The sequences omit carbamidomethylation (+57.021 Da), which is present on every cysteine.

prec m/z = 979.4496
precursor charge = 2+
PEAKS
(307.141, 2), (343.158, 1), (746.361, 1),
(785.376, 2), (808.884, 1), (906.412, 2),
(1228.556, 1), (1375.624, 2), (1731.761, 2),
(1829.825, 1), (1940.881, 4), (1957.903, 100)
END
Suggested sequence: NLDSTTVAVHGEEIYCK + a sodium ion in place of a proton (+21.982 Da) (site open) (prob. 40%); or anything else (prob. 60%)
Identified fragments:
- y2, 307.141
- b13, 1375.624
- b16^2, 906.412
- b12-H2O, 1228.556
- precursor, 1957.903

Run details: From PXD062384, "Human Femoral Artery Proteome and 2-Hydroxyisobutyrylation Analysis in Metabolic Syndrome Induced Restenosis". The specimen is from Homo sapiens. Proteolysis was carried out with trypsin. Recorded on timsTOF Pro. Fragment m/z values are singly charged equivalents where a charge could be assigned, and as recorded otherwise.